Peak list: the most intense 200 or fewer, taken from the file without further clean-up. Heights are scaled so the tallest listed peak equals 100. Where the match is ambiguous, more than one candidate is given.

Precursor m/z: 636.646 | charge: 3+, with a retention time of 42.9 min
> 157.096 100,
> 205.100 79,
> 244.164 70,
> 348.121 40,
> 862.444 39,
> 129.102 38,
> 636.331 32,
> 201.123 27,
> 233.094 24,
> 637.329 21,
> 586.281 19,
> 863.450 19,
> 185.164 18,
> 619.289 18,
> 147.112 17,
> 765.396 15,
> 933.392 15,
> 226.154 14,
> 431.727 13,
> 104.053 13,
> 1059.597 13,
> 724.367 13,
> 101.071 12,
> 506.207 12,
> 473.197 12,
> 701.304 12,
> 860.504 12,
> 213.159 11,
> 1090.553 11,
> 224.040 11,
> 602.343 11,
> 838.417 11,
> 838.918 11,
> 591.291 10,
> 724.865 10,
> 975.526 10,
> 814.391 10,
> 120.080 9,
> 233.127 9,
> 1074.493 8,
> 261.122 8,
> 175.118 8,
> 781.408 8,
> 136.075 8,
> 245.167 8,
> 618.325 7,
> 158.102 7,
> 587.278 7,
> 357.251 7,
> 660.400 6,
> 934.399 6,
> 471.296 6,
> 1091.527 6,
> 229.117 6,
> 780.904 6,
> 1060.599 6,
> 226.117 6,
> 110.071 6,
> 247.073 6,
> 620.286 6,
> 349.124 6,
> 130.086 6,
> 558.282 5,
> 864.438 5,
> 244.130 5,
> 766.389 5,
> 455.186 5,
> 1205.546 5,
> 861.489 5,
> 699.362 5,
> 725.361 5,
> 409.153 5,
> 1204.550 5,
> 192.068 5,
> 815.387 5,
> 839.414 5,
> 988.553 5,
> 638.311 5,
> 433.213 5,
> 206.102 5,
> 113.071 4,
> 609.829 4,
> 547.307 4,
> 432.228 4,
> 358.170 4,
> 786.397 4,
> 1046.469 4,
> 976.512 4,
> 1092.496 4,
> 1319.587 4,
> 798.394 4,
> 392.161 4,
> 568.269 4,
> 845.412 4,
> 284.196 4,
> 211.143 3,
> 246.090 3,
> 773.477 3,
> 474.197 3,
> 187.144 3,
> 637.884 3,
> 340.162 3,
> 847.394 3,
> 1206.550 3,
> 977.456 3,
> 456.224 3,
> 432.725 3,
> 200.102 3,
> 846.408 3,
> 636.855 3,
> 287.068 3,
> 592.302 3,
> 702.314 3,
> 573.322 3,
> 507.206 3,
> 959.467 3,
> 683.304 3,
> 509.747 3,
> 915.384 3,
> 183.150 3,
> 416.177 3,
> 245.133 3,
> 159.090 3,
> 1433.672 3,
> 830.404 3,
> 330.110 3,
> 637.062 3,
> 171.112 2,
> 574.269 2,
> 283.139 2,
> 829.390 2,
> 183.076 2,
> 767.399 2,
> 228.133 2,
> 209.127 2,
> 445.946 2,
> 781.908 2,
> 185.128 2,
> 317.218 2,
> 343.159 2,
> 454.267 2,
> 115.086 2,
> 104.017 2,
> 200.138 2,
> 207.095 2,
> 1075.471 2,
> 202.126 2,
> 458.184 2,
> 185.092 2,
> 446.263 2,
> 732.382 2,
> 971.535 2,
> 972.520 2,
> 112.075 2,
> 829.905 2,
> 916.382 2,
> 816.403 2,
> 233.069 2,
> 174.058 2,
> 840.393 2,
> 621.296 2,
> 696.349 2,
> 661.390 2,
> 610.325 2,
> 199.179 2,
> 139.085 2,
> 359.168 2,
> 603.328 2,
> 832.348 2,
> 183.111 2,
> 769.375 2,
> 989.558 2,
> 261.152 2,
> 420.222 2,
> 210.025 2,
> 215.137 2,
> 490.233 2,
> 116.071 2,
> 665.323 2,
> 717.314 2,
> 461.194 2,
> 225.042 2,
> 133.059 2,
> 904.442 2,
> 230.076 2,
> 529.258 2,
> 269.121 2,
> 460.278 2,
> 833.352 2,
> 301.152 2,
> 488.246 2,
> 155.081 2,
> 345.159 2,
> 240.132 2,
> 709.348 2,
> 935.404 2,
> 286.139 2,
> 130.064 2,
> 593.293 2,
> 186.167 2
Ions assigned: 147.112 y1+ +K, 244.164 y2+ +P, 357.251 y3+ +L, 471.296 y4+ +N, 765.396 y6+ +YM, 862.444 y7+ +P, 431.727 y7++, 975.526 y8+ +L, 1090.553 y9+ +D, 609.829 y10++ +K, 724.367 y13++ +GGD, 780.904 y14++ +I, 838.417 y15++ +D, 233.094 b2+ +TM, 348.121 b3+ +D, 933.392 b9+, 1046.469 b10+ +L, 129.102 y1-H2O+, 130.086 y1-NH3+, 226.154 y2-H2O+, 454.267 y4-NH3+, 845.412 y7-NH3+, 829.905 y15-NH3++, 330.110 b3-H2O+, 915.384 b9-H2O+, 205.100 a2+, 171.112 internal-IG, 183.150 internal-LP-CO, 200.138 internal-NL-CO, 201.123 internal-DI-CO, 211.143 internal-LP, 228.133 internal-NL, 229.117 internal-DI, 230.076 internal-GGD, 233.127 internal-PY-CO, 244.130 internal-DK, 246.090 internal-MN, 247.073 internal-MD, 261.122 internal-PY, 286.139 internal-DIG, 301.152 internal-GDK, 343.159 internal-DIGG, 358.170 internal-GGDK, 392.161 internal-PYM, 409.153 internal-YMN, 416.177 internal-GDKD, 456.224 internal-MNLP, 506.207 internal-PYMN, 619.289 internal-PYMNL, 104.053 immonium M, 136.075 immonium Y, 202.126 internal-DI-CO M+1, 206.102 a2+ M+1, 245.167 y2+ M+1, 349.124 b3+ M+1, 432.228 y7++ M+1, 507.206 internal-PYMN M+1, 610.325 y10++ M+1, 620.286 internal-PYMNL M+1, 724.865 y13++ M+1, 725.361 y13++ M+2, 781.408 y14++ M+1, 781.908 y14++ M+2, 830.404 y15-NH3++ M+1, 838.918 y15++ M+1, 839.414 y15++ M+2, 863.450 y7+ M+1, 916.382 b9-H2O+ M+1, 934.399 b9+ M+1, 935.404 b9+ M+2
First choice: TMDIGGDKDLPYMNLPK
Confidence in the match: 99%
Mods: none; Molecular formula: C83H134N20O27S2; Explained intensity: 52%; Bonds covered: 12 of 16; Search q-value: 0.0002; Stretches of unproven order: T1-M2, G5-D7, Y12-M13

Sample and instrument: Protein digestion was performed with trypsin. Spectra from Q Exactive HF.